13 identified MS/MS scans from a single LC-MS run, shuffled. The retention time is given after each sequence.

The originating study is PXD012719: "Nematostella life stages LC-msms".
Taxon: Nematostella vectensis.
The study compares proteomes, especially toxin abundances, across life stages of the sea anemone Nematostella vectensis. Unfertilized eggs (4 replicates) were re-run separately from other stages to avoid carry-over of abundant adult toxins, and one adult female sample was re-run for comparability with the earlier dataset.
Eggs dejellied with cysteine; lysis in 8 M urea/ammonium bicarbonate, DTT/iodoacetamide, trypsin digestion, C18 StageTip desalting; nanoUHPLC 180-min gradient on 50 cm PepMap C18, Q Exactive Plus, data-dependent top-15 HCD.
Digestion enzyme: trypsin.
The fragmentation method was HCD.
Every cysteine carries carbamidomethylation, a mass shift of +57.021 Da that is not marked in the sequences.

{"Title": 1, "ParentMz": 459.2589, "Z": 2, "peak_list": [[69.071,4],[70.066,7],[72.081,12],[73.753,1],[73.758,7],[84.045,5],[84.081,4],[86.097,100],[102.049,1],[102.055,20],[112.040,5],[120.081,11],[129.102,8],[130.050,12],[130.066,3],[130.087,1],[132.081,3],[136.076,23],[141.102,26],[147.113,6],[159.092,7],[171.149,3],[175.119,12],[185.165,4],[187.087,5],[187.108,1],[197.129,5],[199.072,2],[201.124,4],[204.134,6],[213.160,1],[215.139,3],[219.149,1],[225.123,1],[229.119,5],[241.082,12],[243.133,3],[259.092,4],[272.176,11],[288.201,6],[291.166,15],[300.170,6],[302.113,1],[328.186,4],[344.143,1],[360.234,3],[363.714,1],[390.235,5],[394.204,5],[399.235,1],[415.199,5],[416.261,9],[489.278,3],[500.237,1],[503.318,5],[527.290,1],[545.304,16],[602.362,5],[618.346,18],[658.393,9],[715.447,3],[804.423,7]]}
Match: IWDLVSGK
Confidence: 0.99
Alternatives: none in contention
Fragment matches: L/I immonium (86.097); y6 (618.346); y3 (291.166); V immonium (72.081); a2 (272.176); y1-18 (129.102); W immonium (159.092); y7 (804.423); b2 (300.170); y1 (147.113); y2 (204.134); y4 (390.235); int(DL) (229.119); b3 (415.199); y5 (503.318); y7-17^2+ (394.204); K-17 immonium (84.081); int(DL-28) (201.124); int(DLV) (328.186); int(LV-28) (185.165); int(WD) (302.113); y1-17 (130.087); y2-17 (187.108); int(LV) (213.160)
tR = 82.0 min

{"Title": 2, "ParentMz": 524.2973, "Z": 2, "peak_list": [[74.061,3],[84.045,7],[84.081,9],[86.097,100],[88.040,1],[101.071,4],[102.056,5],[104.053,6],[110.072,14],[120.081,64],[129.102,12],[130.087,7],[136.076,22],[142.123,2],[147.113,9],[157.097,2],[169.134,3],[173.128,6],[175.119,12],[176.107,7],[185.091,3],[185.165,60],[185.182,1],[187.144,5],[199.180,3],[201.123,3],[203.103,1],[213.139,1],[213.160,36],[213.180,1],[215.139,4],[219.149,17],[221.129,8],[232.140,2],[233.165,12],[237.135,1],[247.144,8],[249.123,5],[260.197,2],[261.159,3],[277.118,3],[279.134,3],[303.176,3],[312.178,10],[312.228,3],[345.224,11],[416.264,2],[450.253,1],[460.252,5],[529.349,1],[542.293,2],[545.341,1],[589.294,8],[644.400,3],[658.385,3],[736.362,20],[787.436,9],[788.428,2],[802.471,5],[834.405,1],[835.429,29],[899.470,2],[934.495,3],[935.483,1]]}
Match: VIVFEDIGR
Confidence: 0.99
Alternatives: none in contention
Fragment matches: L/I immonium (86.097); F immonium (120.081); a2 (185.165); b2 (213.160); y7 (835.429); y6 (736.362); int(VF-28) (219.149); y1 (175.119); y3 (345.224); y5 (589.294); int(VF) (247.144); E-18 immonium (84.045); E immonium (102.056); y4 (460.252); int(FE-28) (249.123); b3 (312.228); int(FE) (277.118); y2 (232.140); D immonium (88.040)
tR = 86.7 min

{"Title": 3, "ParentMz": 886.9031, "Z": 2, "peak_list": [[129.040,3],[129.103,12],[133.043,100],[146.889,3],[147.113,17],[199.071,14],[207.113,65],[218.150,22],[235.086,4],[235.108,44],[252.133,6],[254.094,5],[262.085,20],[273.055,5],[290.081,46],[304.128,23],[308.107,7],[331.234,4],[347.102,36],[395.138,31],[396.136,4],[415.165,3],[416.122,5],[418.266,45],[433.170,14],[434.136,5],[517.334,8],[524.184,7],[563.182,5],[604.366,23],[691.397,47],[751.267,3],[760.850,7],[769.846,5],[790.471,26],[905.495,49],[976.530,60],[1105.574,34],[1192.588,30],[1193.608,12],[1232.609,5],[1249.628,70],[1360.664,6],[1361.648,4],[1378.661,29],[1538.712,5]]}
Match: SFCEGSEADVSSVSLAK
Confidence: 0.99
Alternatives: none in contention
Fragment matches: C(cam) immonium (133.043); y13 (1249.628); a2 (207.113); y10 (976.530); y9 (905.495); y7 (691.397); int(CE) (290.081); y4 (418.266); b2 (235.108); int(CEG) (347.102); y11 (1105.574); b3 (395.138); y14 (1378.661); y8 (790.471); y6 (604.366); y2 (218.150); int(CE-28) (262.085); y1 (147.113); y1-18 (129.103); y5 (517.334); y15-18^2+ (760.850); int(FC) (308.107); b4 (524.184); y14-18 (1360.664); int(CEGS) (434.136); y13-17 (1232.609); y15^2+ (769.846); y15 (1538.712); y14-17 (1361.648); y3 (331.234)
tR = 74.8 min

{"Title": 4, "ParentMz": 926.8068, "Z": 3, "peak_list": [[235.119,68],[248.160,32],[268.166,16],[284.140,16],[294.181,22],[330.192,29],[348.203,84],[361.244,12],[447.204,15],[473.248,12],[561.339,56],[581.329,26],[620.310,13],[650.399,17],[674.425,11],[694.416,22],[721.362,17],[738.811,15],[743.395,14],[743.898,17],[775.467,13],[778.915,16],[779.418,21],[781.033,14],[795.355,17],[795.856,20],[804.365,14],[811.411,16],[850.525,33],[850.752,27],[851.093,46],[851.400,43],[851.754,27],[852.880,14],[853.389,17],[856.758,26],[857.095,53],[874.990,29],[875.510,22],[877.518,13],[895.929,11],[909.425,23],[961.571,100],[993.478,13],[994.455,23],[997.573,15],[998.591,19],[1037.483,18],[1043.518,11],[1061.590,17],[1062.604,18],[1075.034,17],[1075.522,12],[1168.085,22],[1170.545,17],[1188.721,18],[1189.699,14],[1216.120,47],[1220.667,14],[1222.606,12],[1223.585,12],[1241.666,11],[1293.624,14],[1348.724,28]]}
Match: LPHPWYIAEDAHCNLPAVLGYLTK
Confidence: 0.99
Alternatives: none in contention
Fragment matches: y9 (961.571); b3 (348.203); y22^3+ 13C (857.095); y21^2+ (1216.120); y2 (248.160); b3-18 (330.192); y12 (1348.724); y22^3+ (856.758); y5 (581.329); b15^2+ (909.425); y6 (694.416); y14^2+ 13C (779.418); b13^2+ (795.856); b14^2+ 13C (853.389); y13^2+ 13C (743.898); int(PAV) (268.166); y14^2+ (778.915); int(PWY) (447.204); y13^2+ (743.395); b14^2+ (852.880); b11 (1293.624); b17^2+ (993.478); y7-18 (775.467); b10 (1222.606); y3 (361.244)
tR = 120.2 min

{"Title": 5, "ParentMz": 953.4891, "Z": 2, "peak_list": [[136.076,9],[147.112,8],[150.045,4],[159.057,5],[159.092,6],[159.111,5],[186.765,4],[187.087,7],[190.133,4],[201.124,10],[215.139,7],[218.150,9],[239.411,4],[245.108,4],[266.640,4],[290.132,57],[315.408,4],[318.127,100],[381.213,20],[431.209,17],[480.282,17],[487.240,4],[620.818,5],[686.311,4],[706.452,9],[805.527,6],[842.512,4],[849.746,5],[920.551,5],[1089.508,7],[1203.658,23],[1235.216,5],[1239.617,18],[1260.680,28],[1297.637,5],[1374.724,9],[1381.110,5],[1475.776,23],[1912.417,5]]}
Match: MWITNGPDADVLIVYAK
Confidence: 0.99
Alternatives: none in contention
Fragment matches: b2 (318.127); a2 (290.132); y12 (1260.680); y11 (1203.658); y14 (1475.776); y3 (381.213); y4 (480.282); b3 (431.209); y2-17 (201.124); y13 (1374.724); Y immonium (136.076); y6 (706.452); y2 (218.150); y1 (147.112); int(IT) (215.139); W immonium (159.092); y7 (805.527); y8 (920.551)
tR = 121.9 min

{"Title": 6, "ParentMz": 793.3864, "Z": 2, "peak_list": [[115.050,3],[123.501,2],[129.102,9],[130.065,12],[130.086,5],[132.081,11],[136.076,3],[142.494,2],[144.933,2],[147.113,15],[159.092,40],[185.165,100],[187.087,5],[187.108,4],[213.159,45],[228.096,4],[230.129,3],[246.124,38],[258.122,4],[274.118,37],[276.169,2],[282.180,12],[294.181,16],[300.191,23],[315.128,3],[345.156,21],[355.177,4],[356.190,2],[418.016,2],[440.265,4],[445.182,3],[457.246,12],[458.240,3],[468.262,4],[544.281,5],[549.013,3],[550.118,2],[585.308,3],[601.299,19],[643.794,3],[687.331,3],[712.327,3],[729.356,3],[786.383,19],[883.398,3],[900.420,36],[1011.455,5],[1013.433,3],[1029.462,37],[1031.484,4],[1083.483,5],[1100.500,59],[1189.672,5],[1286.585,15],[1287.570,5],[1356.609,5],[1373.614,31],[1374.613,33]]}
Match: IVSWAENGQGSYFK
Confidence: 0.99
Alternatives: none in contention
Fragment matches: a2 (185.165); y10 (1100.500); b2 (213.159); W immonium (159.092); int(SW-28) (246.124); int(SW) (274.118); y9 (1029.462); y8 (900.420); y12 13C (1374.613); y12 (1373.614); b3 (300.191); int(SWA) (345.156); y7 (786.383); y5 (601.299); y2 (294.181); y1 (147.113); y11 (1286.585); b3-18 (282.180); y3 (457.246); y1-18 (129.102); y9-18 (1011.455); y10-17 (1083.483); y1-17 (130.086); y4 (544.281); int(VS) (187.108); b4-18 (468.262); int(WA) (258.122); int(AEN) (315.128); y11^2+ (643.794); y8-17 (883.398); Y immonium (136.076); y6-17 (712.327); y6 (729.356); int(WA-28) (230.129); y2-18 (276.169)
tR = 84.2 min

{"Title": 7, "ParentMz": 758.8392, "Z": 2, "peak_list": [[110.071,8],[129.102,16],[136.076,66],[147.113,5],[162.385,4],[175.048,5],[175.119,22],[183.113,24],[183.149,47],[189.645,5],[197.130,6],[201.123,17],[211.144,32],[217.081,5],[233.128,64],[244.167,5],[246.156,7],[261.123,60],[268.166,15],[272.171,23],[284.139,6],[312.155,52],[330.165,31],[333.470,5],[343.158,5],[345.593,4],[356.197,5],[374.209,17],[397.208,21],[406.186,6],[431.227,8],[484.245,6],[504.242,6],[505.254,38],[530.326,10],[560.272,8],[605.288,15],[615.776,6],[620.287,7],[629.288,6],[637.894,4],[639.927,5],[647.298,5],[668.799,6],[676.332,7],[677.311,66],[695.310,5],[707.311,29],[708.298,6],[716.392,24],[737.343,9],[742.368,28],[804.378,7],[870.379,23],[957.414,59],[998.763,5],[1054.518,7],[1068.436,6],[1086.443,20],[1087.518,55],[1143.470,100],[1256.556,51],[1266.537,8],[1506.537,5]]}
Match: YPLGESYSDVCAR
Confidence: 0.99
Alternatives: none in contention
Fragment matches: y10 (1143.470); y12^2+ (677.311); Y immonium (136.076); a2 (233.128); b2 (261.123); y8 (957.414); y11 (1256.556); int(PL-28) (183.149); y4 (505.254); int(PL) (211.144); y6 (707.311); y7 (870.379); y1 (175.119); int(PLGE) (397.208); y9 (1086.443); b3 (374.209); int(PLG) (268.166); b5 (560.272); b4 (431.227); y5 (620.287); y2 (246.156); y9-18 (1068.436); y12-17^2+ (668.799); y3 (406.186); b6-18 (629.288); int(ES) (217.081); b6 (647.298); b3-18 (356.197)
tR = 70.7 min

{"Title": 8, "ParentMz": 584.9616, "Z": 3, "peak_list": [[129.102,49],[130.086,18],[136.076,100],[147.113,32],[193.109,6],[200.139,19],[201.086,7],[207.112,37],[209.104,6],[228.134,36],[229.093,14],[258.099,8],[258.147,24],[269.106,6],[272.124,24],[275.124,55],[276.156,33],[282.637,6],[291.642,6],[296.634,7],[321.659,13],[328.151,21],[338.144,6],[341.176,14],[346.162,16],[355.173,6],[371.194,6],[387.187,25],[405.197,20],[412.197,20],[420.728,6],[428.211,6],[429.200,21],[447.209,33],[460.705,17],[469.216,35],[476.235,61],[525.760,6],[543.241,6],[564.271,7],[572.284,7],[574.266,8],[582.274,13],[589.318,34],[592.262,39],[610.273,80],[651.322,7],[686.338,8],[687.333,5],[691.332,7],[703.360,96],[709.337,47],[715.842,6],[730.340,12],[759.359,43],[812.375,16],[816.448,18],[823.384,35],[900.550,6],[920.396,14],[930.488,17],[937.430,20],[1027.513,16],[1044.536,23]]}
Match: HHATYVNNLNIAEEK
Confidence: 0.99
Alternatives: none in contention
Fragment matches: Y immonium (136.076); y6 (703.360); b5 (610.273); y4 (476.235); b2 (275.124); y1-18 (129.102); b6 (709.337); b5-18 (592.262); int(NL) (228.134); b7 (823.384); b8^2+ (469.216); y5 (589.318); b4 (447.209); y2 (276.156); y1 (147.113); y3-18 (387.187); y2-18 (258.147); y9 (1044.536); b4-18 (429.200); b3-18 (328.151); y3 (405.197); b7^2+ (412.197); b8 (937.430); int(NL-28) (200.139); y7 (816.448); y1-17 (130.086); b8-17^2+ (460.705); y8 (930.488); b3 (346.162); y9-17 (1027.513); b8-17 (920.396); int(NN) (229.093); a5 (582.274); y6-17 (686.338); b10-17^2+ (574.266); b5-18^2+ (296.634); int(AE) (201.086); b6-18 (691.332); y5-17 (572.284); b6^2+ (355.173); int(NIAE) (428.211); b9^2+ (525.760); int(HA) (209.104)
tR = 51.3 min

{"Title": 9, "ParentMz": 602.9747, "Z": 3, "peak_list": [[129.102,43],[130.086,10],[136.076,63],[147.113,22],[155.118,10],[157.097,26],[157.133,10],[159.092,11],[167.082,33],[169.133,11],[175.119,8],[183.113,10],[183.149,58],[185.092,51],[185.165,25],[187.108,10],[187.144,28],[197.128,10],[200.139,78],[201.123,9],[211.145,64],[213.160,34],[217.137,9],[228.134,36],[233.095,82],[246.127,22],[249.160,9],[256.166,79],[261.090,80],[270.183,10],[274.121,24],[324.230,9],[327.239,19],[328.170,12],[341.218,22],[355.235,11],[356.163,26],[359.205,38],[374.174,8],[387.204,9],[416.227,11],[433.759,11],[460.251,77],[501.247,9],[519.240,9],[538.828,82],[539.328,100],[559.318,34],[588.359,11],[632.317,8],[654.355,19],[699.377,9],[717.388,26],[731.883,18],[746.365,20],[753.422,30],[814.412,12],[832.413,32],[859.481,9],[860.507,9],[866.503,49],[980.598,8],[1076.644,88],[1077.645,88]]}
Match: NILCLFDVDGTVTPSR
Confidence: 0.99
Alternatives: none in contention
Fragment matches: a2 (200.139); y4 (460.251); y3 (359.205); b2 (228.134); y5 (559.318); y8 (832.413); y7 (717.388); b3 (341.218); y8-18 (814.412); y7-18 (699.377); int(ILC) (387.204); b4 (501.247); y1 (175.119)
tR = 123.5 min

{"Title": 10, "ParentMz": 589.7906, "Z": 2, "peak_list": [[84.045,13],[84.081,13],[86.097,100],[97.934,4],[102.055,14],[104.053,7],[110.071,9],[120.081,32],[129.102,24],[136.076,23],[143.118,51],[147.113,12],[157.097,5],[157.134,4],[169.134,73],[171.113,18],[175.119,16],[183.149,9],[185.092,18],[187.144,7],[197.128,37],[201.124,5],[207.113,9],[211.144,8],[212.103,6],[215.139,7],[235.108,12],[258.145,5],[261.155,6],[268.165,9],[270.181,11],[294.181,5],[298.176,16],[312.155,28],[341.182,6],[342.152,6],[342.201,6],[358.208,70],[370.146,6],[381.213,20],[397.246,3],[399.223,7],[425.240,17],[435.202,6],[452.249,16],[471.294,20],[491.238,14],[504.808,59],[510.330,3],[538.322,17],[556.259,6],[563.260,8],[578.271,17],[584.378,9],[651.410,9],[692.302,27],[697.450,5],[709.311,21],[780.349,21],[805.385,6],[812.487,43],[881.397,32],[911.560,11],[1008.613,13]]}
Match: (+42.01)-AALTAMSGVCR
Confidence: 0.90
Alternatives: none in contention
Fragment matches: L/I immonium (86.097); y8 (881.397); y6 (709.311); y7 (780.349); b4-18 (381.213); b2 (185.092); y5 (578.271); y1 (175.119); b5-18 (452.249); b3 (298.176); y4 (491.238); a3 (270.181); b4 (399.223); M immonium (104.053); a2 (157.097)
tR = 97.5 min

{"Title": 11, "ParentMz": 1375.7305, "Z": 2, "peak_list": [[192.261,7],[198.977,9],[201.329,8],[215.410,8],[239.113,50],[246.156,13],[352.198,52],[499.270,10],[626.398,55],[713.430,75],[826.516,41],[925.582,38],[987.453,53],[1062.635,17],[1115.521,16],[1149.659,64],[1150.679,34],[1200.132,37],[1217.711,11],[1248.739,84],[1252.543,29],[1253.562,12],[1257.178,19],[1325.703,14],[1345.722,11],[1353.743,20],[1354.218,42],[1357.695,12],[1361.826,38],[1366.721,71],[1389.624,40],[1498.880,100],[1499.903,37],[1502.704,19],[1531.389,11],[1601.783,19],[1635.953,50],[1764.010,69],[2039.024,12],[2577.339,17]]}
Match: THIFTGNTDQHHIVSHVISPAVIAR
Confidence: 0.99
Alternatives: none in contention
Fragment matches: y14 (1498.880); y12 (1248.739); y7 (713.430); parent-18^2+ (1366.721); y16 (1764.010); y6 (626.398); b9 (987.453); b3 (352.198); y15 (1635.953); b2 (239.113); y8 (826.516); b12 (1389.624); y9 (925.582); y13 (1361.826); y22^2+ (1200.132); b13 (1502.704); b14 (1601.783); y10 (1062.635); b10 (1115.521); y2 (246.156); b4 (499.270)
tR = 66.4 min

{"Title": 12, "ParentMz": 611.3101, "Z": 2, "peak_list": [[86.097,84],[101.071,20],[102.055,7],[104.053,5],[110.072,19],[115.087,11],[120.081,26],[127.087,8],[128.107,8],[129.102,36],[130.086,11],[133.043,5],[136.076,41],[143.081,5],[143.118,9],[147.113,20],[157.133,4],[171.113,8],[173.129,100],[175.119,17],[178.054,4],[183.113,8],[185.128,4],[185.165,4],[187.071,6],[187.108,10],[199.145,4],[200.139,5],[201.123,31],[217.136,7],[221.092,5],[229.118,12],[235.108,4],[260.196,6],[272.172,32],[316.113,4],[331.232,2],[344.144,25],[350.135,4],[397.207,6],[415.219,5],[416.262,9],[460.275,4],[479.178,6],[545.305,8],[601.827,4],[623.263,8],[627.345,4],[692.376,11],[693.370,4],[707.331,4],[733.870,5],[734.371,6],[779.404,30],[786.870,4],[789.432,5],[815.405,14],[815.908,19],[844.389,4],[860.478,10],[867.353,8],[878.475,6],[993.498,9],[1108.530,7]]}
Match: LDDVSFEGIAR
Confidence: 0.99
Alternatives: none in contention
Fragment matches: L/I immonium (86.097); a2 (201.123); y7 (779.404); F immonium (120.081); b3 (344.144); y1 (175.119); b2 (229.118); y6 (692.376); y4 (416.262); y9 (993.498); y5 (545.305); E immonium (102.055); y10 (1108.530); y8 (878.475)
tR = 84.1 min

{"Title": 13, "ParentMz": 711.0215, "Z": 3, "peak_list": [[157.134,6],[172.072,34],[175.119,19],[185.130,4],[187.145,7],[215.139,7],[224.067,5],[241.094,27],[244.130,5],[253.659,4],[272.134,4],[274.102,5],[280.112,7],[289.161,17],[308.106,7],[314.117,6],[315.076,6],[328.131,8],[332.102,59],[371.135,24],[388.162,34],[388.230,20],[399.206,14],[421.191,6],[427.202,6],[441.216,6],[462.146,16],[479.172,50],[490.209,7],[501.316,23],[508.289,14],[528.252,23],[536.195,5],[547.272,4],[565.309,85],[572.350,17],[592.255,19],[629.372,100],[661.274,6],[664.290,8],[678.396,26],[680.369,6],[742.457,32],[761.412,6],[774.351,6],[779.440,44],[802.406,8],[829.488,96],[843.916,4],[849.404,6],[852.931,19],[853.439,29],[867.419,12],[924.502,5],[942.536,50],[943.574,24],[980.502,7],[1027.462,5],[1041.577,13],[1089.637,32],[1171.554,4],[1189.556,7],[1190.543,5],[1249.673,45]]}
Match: (-17.03)-QMALTGDFDKVYTIGSVFR
Confidence: 0.99
Alternatives: none in contention
Fragment matches: y5 (565.309); y7 (779.440); y15^2+ 13C (853.439); y6 (678.396); b5 (528.252); y15^2+ (852.931); y1 (175.119); a4 (399.206); y4 (508.289); y9 (1041.577); y14^2+ (802.406); b11 (1189.556); b3 (314.117); b4 (427.202); y8-18 (924.502); int(GSV) (244.130); int(TGD) (274.102); y15-18^2+ (843.916); b11-18 (1171.554)
tR = 138.2 min